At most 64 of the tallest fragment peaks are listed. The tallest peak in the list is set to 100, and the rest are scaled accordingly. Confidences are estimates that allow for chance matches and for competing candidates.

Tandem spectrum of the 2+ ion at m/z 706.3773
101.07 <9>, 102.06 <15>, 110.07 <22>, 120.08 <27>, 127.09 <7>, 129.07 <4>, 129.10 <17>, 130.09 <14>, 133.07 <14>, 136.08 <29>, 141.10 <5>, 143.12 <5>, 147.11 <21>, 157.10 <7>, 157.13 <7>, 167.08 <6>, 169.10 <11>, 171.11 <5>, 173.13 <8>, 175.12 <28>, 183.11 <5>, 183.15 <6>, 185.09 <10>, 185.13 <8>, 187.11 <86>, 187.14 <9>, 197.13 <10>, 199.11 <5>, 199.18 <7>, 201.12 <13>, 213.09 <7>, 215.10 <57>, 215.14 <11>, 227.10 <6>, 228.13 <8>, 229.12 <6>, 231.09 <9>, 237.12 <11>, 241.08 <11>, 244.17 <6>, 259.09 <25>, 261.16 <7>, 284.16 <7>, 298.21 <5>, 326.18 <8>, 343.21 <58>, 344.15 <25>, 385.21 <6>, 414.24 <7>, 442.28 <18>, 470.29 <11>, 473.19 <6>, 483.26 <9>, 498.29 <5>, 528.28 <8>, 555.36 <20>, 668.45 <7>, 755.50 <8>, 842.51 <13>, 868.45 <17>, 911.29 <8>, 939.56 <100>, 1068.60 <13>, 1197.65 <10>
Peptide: DVEEPSSLLVPAR
Match probability: 0.99
Modifications: none
Monoisotopic mass: 1410.7355 Da
Mass error: +3.2 ppm
Matched intensity: 65%
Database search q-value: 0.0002
Protein's organism: Caenorhabditis elegans
Measured neutral mass: 1410.740 Da
Stretches of unproven order: D1-V2, P11-A12
Labelled peaks: 102.06 = immonium E | 141.10 = internal PA-CO | 157.10 = internal PS-CO | 167.08 = internal PS-H2O | 169.10 = internal PA | 173.13 = internal SL-CO | 175.12 = y1 | 183.11 = internal SL-H2O | 185.09 = internal PS | 187.11 = a2 | 197.13 = internal VP | 199.11 = internal EP-CO | 201.12 = internal SL | 215.10 = b2 | 227.10 = internal EP | 229.12 = internal VE | 241.08 = internal EE-H2O | 259.09 = internal EE | 326.18 = y3-NH3 | 343.21 = y3 | 344.15 = b3 | 385.21 = internal PSSL | 442.28 = y4 | 470.29 = y9^2 | 473.19 = b4 | 498.29 = internal PSSLL | 555.36 = y5 | 668.45 = y6 | 842.51 = y8 | 939.56 = y9 | 1068.60 = y10 | 1197.65 = y11

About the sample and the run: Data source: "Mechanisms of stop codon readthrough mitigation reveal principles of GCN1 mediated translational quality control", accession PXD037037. Species listed for the study: Caenorhabditis elegans and Homo sapiens. The digestion used trypsin. Setup: Q Exactive HF, HCD.